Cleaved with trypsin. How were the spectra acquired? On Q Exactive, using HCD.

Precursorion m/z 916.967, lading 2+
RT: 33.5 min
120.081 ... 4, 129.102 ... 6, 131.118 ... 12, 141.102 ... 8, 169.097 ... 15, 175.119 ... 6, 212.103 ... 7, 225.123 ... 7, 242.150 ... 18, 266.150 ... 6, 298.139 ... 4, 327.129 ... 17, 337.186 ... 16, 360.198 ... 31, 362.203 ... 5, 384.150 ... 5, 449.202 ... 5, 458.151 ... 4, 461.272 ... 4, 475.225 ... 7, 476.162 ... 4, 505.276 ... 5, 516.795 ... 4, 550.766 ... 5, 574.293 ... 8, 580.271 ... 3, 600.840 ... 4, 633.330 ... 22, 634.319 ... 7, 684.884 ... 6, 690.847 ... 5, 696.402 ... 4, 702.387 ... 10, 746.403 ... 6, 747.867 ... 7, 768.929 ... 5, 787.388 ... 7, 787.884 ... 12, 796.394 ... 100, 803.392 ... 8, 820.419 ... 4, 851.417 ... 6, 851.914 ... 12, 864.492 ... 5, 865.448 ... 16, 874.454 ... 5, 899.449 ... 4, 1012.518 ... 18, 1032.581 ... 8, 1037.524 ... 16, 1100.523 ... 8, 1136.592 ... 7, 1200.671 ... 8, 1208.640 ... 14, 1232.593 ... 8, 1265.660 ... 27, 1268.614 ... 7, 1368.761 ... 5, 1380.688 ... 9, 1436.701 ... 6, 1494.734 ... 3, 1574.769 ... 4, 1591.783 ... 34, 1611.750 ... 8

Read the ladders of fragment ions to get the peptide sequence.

A precursor at m/z 916.967 with charge 2+ means a neutral mass of 1831.919 Da.

From a start of water plus a proton (19.018), the y ions read from the C-terminal end:
y1 175.119: +156.101 = R
y3 360.198: +185.079 = a gap that fits A + N, or G + Q (order open)
y4 475.225: +115.027 = D
y5 574.293: +99.068 = V
y6 702.387: +128.094 = K
y7 865.448: +163.061 = Y
y8 1012.518: +147.070 = F
y10 1208.640: +196.122 = a gap that fits P + V (order open)
y11 1265.660: +57.020 = G
y12 1380.688: +115.028 = D
y13 1494.734: +114.046 = N
y14 1591.783: +97.049 = P
Delta (MH+ - last y): 241.14 = a gap that fits L/I + Q (order open)

Combined: [241.14 Da]PNDG[196.122 Da]FYKVD[185.079 Da]R. These steps give only the mass of each gap.

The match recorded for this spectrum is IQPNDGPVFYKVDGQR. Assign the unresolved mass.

- IQ: calculated 241.143, observed 241.14
- PV: calculated 196.121, observed 196.122
- GQ: calculated 185.080, observed 185.079
The whole peptide comes to 1831.922 Da, against 1831.919 measured.

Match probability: 99%
Fragment matches:
* 120.081 = imm(F)
* 175.119 = y_1
* 212.103 = int PN
* 225.123 = b_2-NH3
* 242.150 = b_2
* 327.129 = int PND
* 360.198 = y_3
* 384.150 = int PNDG
* 475.225 = y_4
* 574.293 = y_5
* 580.271 = int PNDGPV
* 633.330 = y_11++
* 690.847 = y_12++
* 702.387 = y_6
* 747.867 = y_13++
* 787.388 = y_14-H2O++
* 787.884 = y_14-NH3++
* 796.394 = y_14++
* 851.417 = y_15-H2O++
* 851.914 = y_15-NH3++
* 865.448 = y_7
* 1012.518 = y_8
* 1208.640 = y_10
* 1265.660 = y_11
* 1380.688 = y_12
* 1494.734 = y_13
* 1574.769 = y_14-NH3
* 1591.783 = y_14